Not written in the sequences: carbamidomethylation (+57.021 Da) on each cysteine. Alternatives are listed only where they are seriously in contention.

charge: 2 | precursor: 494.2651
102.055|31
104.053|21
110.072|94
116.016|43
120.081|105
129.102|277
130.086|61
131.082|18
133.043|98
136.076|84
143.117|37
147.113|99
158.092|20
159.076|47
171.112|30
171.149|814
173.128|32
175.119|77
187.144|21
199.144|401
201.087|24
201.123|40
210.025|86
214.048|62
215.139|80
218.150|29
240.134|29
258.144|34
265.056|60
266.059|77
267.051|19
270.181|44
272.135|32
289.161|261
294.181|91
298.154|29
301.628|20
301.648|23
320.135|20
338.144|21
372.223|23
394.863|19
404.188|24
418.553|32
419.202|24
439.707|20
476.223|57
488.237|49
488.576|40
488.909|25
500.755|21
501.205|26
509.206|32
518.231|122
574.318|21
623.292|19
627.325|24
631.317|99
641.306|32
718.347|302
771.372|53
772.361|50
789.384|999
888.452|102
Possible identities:
1. VVASLNDNR (99%)
Formula: C40H70N14O15
Calculated mass: 986.5145 Da
Error: +1.2 ppm
Bonds covered: 8 of 8
Assigned peaks:
- 789.384: y7
- 171.149: a2
- 199.144: b2
- 718.347: y6
- 289.161: y2
- 518.231: y4
- 888.452: y8
- 631.317: y5
- 175.119: y1
- 771.372: y7-18
- 772.361: y7-17
- 159.076: int. AS
- 270.181: b3
- 201.123: int. SL
- 143.117: int. VA-28
- 258.144: int. VAS
- 272.135: y2-17
- 173.128: int. SL-28
- 171.112: int. VA
- 240.134: int. VAS-18
- 501.205: y4-17
- 404.188: y3
- 158.092: y1-17
- 131.082: int. AS-28

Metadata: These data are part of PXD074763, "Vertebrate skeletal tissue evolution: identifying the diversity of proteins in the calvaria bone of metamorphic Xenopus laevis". Sample source (organism): Xenopus laevis. Conditions of this sample: material: calvaria bone (frontoparietal); time: stage NF60 (metamorphic tadpole). The sample was digested using trypsin. Fragmentation was carried out by HCD, with Q Exactive HF-X as the instrument.